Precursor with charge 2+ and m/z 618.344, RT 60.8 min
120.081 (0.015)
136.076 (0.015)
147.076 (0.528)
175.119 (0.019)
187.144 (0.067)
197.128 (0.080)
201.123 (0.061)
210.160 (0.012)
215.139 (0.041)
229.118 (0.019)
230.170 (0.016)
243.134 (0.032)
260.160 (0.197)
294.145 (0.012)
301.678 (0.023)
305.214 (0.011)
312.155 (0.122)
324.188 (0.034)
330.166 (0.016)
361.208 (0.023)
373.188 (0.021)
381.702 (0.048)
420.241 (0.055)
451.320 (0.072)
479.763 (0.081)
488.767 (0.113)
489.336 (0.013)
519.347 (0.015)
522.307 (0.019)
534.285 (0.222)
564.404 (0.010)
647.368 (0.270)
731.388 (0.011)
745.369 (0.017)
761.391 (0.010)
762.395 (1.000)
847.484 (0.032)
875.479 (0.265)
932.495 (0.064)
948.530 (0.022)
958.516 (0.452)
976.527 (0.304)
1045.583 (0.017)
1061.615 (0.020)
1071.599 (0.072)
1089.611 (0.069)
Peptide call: [TMTpro]-DNIDITLQ
Confidence: firm, 99%
Molecular formula: C47[13C]7H91N11[15N]2O19 | Theoretical neutral mass: 1234.6730 Da | Backbone bonds with an ion: 7 of 7 | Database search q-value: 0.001 | Termini: one end was not made by the enzyme
Interpreted peaks:
y1: 147.08
internal IT-CO: 187.14
internal IT-H2O: 197.13
internal ID-CO: 201.12
internal IT: 215.14
internal ID: 229.12
y2-NH3: 243.13
y2: 260.16
cleaved tag: 305.21
internal DIT-H2O: 312.16
internal DIT: 330.17
y3: 361.21
b1: 420.24
b2: 534.29
b3: 647.37
b4-NH3: 745.37
b4: 762.40
a5: 847.48
b5: 875.48
a6: 948.53
b6-H2O: 958.52
b6: 976.53
a7: 1061.62
b7-H2O: 1071.60
b7: 1089.61

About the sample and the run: This sample is of Mus musculus origin. Experimental condition: extract: streptavidin-enriched biotinylated proteins; fraction: fraction 3. Enzyme used for proteolysis: trypsin. Fragmentation: HCD.